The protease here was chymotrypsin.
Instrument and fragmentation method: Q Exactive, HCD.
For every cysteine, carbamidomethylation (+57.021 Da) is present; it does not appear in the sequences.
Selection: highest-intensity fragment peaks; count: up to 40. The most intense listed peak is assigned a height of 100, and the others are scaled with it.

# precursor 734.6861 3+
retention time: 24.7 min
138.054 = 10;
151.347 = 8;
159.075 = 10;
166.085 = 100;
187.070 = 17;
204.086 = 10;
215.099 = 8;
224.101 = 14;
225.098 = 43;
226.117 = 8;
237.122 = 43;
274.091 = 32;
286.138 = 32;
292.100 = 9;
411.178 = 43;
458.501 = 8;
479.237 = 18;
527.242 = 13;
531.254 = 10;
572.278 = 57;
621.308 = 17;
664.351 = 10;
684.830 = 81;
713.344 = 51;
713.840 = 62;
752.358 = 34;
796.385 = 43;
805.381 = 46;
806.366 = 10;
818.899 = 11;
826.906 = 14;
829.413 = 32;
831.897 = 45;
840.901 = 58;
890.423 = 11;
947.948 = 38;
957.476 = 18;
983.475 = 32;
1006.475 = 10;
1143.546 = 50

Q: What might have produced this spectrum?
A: HSWPIAHQWPQGPSAVDAAF 0.99

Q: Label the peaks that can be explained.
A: y1+ = 166.085, b11++ = 684.830, b12++ iso1 = 713.840, b15++ = 840.901, b9++ = 572.278, b12++ = 713.344, b9+ = 1143.546, b14++ = 805.381, b15-H2O++ = 831.897, b2+ = 225.098, y2+ = 237.122, b3+ = 411.178, b14-H2O++ = 796.385, b17++ = 947.948, b7+ = 829.413, internal AVD = 286.138, b18++ = 983.475, b8+ = 957.476, b8++ = 479.237, internal DA = 187.070, b5+ = 621.308, b16++ = 890.423, internal SA = 159.075, internal PQ = 226.117